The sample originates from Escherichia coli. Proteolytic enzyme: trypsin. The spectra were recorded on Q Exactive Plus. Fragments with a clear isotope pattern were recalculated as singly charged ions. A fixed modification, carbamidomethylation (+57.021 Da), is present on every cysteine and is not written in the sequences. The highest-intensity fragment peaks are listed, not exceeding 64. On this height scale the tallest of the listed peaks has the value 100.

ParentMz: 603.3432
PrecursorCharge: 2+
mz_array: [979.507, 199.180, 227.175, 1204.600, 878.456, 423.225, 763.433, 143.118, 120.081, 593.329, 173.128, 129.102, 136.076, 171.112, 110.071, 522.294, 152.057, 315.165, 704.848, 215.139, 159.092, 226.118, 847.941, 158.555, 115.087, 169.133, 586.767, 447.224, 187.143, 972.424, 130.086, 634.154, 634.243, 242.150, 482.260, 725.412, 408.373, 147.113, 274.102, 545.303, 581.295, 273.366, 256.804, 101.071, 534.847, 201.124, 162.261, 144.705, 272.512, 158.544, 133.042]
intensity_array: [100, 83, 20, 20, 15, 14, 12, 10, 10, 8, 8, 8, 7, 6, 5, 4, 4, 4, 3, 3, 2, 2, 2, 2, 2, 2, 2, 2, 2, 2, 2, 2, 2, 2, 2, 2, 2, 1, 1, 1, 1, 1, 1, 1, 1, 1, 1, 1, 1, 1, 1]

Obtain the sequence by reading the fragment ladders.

Converting the precursor at m/z 603.3432 (2+) to neutral mass gives 1204.672 Da.

y series, reading in from the C-terminus, initial value water plus a proton (19.018):
y1 147.113: +128.095 = K
y3 423.225: +276.112 = a gap consistent with E + F
y4 522.294: +99.069 = V
y5 593.329: +71.035 = A
y7 763.433: +170.104 = a gap consistent with A + V, or G + L/I
y8 878.456: +115.023 = D
y9 979.507: +101.051 = T
Last y -> MH+ (whole peptide): 226.17 = possibly L/I + L/I

Combined: {226.17}TD{170.104}AV{276.112}K. These steps give only the mass of each gap.

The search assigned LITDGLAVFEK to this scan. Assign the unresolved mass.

Gap 226.17 -> LI (226.168)
Gap 170.104 -> GL (170.106)
Gap 276.112 -> FE (276.111)
The peptide's calculated mass is 1204.670 Da.

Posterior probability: 0.99
Ion assignments: {"147.113": "y1", "423.225": "y3", "522.294": "y4", "593.329": "y5", "763.433": "y7", "878.456": "y8", "979.507": "y9", "227.175": "b2", "129.102": "y1-H2O", "130.086": "y1-NH3", "482.260": "b5-H2O", "199.180": "a2", "143.118": "int(GL-CO)", "171.112": "int(GL)", "187.143": "int(IT-CO)", "215.139": "int(IT)", "242.150": "int(GLA)", "274.102": "int(TDG)", "447.224": "int(AVFE)", "120.081": "immonium F"}